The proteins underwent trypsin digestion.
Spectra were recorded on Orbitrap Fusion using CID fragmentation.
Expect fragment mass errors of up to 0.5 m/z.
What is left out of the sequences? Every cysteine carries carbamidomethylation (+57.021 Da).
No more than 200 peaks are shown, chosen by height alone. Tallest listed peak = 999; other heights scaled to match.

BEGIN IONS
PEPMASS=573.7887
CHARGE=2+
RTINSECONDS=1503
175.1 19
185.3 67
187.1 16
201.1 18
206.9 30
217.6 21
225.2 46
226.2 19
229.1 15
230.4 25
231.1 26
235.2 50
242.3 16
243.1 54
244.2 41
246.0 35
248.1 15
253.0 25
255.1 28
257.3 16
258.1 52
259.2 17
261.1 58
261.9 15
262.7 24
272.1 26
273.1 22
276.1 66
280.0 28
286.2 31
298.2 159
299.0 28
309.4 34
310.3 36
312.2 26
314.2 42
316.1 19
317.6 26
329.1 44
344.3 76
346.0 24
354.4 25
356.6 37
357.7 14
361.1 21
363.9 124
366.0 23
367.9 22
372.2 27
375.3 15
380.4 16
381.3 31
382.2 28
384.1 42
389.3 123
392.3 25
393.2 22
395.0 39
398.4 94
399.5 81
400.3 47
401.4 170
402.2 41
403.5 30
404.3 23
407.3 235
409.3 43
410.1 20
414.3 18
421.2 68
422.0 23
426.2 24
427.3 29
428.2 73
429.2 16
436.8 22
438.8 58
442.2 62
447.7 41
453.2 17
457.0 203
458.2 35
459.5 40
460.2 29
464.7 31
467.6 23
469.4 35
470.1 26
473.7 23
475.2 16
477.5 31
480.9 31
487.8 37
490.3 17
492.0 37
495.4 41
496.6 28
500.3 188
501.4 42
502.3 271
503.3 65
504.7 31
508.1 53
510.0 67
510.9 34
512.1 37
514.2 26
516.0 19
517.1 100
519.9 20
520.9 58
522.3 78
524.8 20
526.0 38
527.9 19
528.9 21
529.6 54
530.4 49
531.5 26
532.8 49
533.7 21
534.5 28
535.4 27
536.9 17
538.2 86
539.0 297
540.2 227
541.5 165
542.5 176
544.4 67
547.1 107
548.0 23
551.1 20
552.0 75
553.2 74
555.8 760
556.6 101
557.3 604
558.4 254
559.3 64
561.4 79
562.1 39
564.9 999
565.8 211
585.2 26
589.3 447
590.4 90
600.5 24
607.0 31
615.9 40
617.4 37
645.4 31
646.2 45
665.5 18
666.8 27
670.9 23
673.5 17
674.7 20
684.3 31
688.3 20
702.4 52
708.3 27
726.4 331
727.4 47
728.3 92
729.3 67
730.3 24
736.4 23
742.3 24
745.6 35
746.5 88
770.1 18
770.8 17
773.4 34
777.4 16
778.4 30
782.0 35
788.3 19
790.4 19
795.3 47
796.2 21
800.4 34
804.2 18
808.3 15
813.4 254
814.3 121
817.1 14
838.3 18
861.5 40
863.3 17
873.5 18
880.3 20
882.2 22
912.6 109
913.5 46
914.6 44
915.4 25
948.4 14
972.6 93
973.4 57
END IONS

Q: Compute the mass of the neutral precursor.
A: A neutral mass of 1145.563 Da follows from (m/z − 1.00728) × 2.

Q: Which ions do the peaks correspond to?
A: 564.9 -> prec-H2O 2+, 589.3 -> y5, 726.4 -> y6, 502.3 -> y4, 813.4 -> y7, 407.3 -> y7 2+, 457.0 -> y8 2+, 500.3 -> y9 2+, 401.4 -> y3, 363.9 -> y6 2+, 814.3 -> y7 iso1, 912.6 -> y8, 972.6 -> b9, 728.3 -> b7-H2O, 590.4 -> y5 iso1, 746.5 -> b7, 503.3 -> y4 iso1, 973.4 -> b9 iso1, 235.2 -> b2, 727.4 -> y6 iso1, 913.5 -> y8 iso1, 645.4 -> b6

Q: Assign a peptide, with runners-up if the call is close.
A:
1. FSVSHSTPER | 0.99

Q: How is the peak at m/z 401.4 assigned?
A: The m/z 401.4 peak is y3, meaning the last 3 residues (PER), charge 1+.